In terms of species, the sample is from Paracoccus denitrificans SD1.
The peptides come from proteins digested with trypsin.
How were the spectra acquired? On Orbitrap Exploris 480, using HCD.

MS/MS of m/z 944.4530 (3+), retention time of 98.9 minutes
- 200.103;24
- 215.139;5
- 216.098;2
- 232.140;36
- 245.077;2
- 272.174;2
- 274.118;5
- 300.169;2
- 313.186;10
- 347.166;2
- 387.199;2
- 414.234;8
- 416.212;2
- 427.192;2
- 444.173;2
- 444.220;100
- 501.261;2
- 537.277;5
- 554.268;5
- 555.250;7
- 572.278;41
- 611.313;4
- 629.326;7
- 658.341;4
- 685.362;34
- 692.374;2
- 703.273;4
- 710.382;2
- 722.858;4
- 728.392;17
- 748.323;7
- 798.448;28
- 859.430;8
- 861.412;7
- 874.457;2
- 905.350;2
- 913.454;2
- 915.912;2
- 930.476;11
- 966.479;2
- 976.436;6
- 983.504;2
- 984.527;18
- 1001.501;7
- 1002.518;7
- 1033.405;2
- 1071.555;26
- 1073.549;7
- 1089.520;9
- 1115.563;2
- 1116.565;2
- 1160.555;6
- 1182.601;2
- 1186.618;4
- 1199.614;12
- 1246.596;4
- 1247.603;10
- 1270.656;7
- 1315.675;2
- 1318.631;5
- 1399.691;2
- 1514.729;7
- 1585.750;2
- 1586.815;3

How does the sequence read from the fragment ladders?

The precursor, m/z 944.4530 with charge state 3+, has neutral mass 2830.337 Da.

y ladder from the C-terminus, baseline water + proton = 19.018:
y2 232.140: +213.122 = a gap that fits G + R, or N + V (order open)
y3 347.166: +115.026 = D
y4 444.220: +97.054 = P
y5 572.278: +128.058 = Q
y6 685.362: +113.084 = L/I
y7 798.448: +113.086 = L/I
y8 984.527: +186.079 = W
y9 1071.555: +87.028 = S
y10 1199.614: +128.059 = Q
y11 1270.656: +71.042 = A
y12 1399.691: +129.035 = E
y13 1514.729: +115.038 = D
y14 1585.750: +71.021 = A
From the final y ion to the full peptide (MH+): 1245.59 = a gap, not read here

Start at 1.007 (a proton) and follow the b series from the N-terminus:
b2 200.103: +199.096 = a gap that fits A + Q (order open)
b3 313.186: +113.083 = L/I
b4 414.234: +101.048 = T
b5 501.261: +87.027 = S
b6 629.326: +128.065 = Q
b7 728.392: +99.066 = V
b8 859.430: +131.038 = M
b9 930.476: +71.046 = A
b10 1001.501: +71.025 = A
b11 1115.563: +114.062 = N
b12 1246.596: +131.033 = M

Putting the steps together: (199.096 Da)LTSQVMAANMADEAQSWLLQPD(213.122 Da). This is not a full sequence. L = Leu or Ile.

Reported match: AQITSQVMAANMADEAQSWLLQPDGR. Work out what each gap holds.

AQ accounts for the 199.096 gap (calc. 199.096).
GR accounts for the 213.122 gap (calc. 213.123).
Total: 2830.338 Da calculated, 2830.337 Da from the precursor.

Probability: 0.99
Peaks accounted for: b2 200.103, int(IT) 215.139, int(SQ) 216.098, y2 232.140, int(DE) 245.077, int(WL-CO) 272.174, int(SW) 274.118, int(WL) 300.169, b3 313.186, y3 347.166, int(SWL) 387.199, b4 414.234, int(TSQV) 416.212, y4-NH3 427.192, int(DEAQ) 444.173, y4 444.220, b5 501.261, y5-H2O 554.268, y5-NH3 555.250, y5 572.278, b6-H2O 611.313, b6 629.326, y6 685.362, b7-H2O 710.382, b7 728.392, y7 798.448, b8 859.430, b9-NH3 913.454, y16++ 915.912, b9 930.476, b10-H2O 983.504, y8 984.527, b10 1001.501, y9 1071.555, b11 1115.563, b11 13C 1116.565, y10-NH3 1182.601, y10 1199.614, b12 1246.596, y11 1270.656, y12 1399.691, y13 1514.729, y14 1585.750